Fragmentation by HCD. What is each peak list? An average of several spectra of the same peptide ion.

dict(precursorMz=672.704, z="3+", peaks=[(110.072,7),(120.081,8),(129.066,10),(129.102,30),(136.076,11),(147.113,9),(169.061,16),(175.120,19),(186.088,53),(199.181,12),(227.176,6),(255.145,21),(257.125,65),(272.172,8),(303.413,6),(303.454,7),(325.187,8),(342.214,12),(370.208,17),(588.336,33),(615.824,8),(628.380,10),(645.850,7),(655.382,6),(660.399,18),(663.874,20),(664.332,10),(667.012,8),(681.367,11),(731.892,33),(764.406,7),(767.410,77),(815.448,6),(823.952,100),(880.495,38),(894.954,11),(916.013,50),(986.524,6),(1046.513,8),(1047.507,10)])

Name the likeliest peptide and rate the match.
GQAIIATADGRVVYAGNALR (confidence 99%)

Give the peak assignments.
internal AG = 129.066; immonium Y = 136.076; b2-NH3 = 169.061; y1 = 175.120; b2 = 186.088; internal II-CO = 199.181; internal II = 227.176; b3 = 257.125; y3-NH3 = 342.214; b4 = 370.208; y11^2+ = 588.336; y12^2+ = 645.850; b7 = 655.382; y13^2+ = 681.367; y14^2+ = 731.892; y7 = 764.406; y15^2+ = 767.410; y16^2+ = 823.952; y17^2+ = 880.495; y18^2+ = 916.013

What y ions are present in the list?
y1, y7, y11, y12, y13, y14, y15, y16, y17 and y18.

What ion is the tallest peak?
m/z 823.952 is identified as y16^2+, representing the last 16 residues (IATADGRVVYAGNALR), charge 2+.